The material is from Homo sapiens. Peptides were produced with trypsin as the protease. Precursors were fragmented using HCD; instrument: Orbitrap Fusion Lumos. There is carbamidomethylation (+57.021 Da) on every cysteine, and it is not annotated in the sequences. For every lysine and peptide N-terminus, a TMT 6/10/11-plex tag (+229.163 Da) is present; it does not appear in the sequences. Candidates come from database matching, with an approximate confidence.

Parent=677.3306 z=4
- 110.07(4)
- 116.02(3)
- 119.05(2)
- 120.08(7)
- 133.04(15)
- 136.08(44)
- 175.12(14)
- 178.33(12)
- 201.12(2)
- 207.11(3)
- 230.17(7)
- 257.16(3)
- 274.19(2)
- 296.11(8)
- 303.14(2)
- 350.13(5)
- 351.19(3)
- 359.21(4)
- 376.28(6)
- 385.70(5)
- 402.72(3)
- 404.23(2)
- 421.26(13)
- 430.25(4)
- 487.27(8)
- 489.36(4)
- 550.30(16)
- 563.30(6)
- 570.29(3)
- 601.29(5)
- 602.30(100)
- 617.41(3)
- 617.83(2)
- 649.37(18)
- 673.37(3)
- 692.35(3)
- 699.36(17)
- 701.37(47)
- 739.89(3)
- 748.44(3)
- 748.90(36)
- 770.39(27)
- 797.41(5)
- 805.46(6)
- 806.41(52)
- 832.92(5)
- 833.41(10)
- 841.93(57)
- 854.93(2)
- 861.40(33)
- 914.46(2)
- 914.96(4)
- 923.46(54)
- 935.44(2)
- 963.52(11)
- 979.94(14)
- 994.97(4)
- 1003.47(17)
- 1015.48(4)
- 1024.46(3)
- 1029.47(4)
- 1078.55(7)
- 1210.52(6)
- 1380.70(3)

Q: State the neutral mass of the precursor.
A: Result 2705.293 Da; calc: (m/z − 1.00728) × 4.

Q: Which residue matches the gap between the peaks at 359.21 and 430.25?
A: The two peaks differ by 71.04; this matches alanine (A), residue mass 71.04.

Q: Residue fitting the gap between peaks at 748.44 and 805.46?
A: The gap comes to 57.02. The residue that fits is glycine (G), residue mass 57.02.

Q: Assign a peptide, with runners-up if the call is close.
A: EAGDVCYADVYRDGTGVVEFVR (0.99)

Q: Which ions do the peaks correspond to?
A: 175.12 is y1 | 274.19 is y2 | 421.26 is y3 | 550.30 is y4 | 649.37 is y5 | 748.44 is y6 | 805.46 is y7 | 963.52 is y9 | 1078.55 is y10 | 617.83 is y11^2 | 699.36 is y12^2 | 748.90 is y13^2 | 806.41 is y14^2 | 841.93 is y15^2 | 923.46 is y16^2 | 1003.47 is y17^2 | 359.21 is b1 | 430.25 is b2 | 487.27 is b3 | 602.30 is b4 | 701.37 is b5 | 861.40 is b6 | 1024.46 is b7 | 1210.52 is b9 | 979.94 is b16^2 | 1029.47 is b17^2 | 257.16 is y2-NH3 | 404.23 is y3-NH3 | 1380.70 is y12-NH3 | 739.89 is y13-H2O^2 | 797.41 is y14-H2O^2 | 832.92 is y15-H2O^2 | 914.46 is y16-H2O^2 | 994.97 is y17-NH3^2 | 673.37 is a5 | 833.41 is a6 | 350.13 is internal YAD | 120.08 is imm(F) | 133.04 is imm(C(cam)) | 136.08 is imm(Y) | 230.17 is intact tag | 914.96 is y16-H2O^2 isotope